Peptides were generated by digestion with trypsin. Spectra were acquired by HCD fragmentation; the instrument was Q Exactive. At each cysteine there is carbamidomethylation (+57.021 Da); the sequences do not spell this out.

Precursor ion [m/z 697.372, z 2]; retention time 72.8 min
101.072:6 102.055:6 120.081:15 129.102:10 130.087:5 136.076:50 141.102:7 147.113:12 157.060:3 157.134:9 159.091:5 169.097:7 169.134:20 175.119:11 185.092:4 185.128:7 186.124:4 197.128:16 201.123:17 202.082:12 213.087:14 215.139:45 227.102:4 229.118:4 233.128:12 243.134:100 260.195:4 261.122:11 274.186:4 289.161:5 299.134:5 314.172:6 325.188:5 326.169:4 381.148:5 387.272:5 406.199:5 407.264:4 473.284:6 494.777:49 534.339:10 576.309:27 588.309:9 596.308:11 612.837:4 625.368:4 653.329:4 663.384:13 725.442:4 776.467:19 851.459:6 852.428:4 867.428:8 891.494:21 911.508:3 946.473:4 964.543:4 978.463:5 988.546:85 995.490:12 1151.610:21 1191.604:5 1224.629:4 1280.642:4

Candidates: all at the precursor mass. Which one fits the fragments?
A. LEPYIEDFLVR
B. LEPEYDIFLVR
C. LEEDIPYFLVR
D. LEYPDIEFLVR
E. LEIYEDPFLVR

Candidate D.

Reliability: 0.99
Assignments: 102.055 = E immonium, 120.081 = F immonium, 136.076 = Y immonium, 175.119 = y1, 185.092 = int(PD-CO), 201.123 = int(DI-CO), 213.087 = int(PD), 215.139 = a2, 229.118 = int(DI), 233.128 = int(YP-CO), 243.134 = b2, 261.122 = int(YP), 274.186 = y2, 326.169 = int(PDI), 387.272 = y3, 406.199 = b3, 494.777 = y8 2+, 534.339 = y4, 576.309 = y9 2+, 663.384 = y5, 776.467 = y6, 891.494 = y7, 988.546 = y8, 1151.610 = y9, 1280.642 = y10